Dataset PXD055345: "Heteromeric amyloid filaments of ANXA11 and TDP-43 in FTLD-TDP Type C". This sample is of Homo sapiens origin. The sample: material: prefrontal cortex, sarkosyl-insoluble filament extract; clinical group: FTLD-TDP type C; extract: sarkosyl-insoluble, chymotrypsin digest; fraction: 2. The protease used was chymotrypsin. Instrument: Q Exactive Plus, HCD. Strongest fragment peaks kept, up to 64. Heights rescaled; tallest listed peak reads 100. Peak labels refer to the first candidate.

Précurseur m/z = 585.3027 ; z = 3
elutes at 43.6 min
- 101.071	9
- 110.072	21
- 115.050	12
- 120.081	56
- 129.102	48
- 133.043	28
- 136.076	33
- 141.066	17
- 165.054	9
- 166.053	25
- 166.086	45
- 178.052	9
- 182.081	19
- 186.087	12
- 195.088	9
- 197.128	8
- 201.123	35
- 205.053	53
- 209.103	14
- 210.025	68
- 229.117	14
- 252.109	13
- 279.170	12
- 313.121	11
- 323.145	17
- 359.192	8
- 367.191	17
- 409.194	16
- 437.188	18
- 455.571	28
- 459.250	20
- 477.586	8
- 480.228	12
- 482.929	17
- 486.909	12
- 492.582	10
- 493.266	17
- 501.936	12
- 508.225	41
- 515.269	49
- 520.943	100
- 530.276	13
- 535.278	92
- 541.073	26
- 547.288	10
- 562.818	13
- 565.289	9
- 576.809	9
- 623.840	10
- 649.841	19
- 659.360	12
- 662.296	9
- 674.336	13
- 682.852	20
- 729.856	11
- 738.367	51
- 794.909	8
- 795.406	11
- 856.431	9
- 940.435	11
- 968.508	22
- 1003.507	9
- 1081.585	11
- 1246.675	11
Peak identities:
166.086,y1+ +F
279.170,y2+ +I
1246.675,y11+
623.840,y11++
659.360,y12++ +A
547.288,y16+++
115.050,b2+ +GG
186.087,b3+ +A
437.188,b6+ +GGH
508.225,b7+ +A
662.296,b9+ +PG
674.336,b15++
738.367,b16++ +Q
794.909,b17++ +I
729.856,b16-NH3++
409.194,a6+
480.228,a7+
252.109,internal GGH
323.145,internal AGGH
101.071,immonium Q
110.072,immonium H
120.081,immonium F
133.043,immonium C(cam)
795.406,b17++ isotope
Assignment: GGAGGHAPGVARKAC[+57.0215]QIF
ID confidence: probable, 90%
Modifications: carbamidomethylation on C15
Chemical formula: C75H120N26O21S
Theoretical neutral mass: 1752.8842 Da
Order not shown by the fragments: G4-H6, P8-G9, V10-C15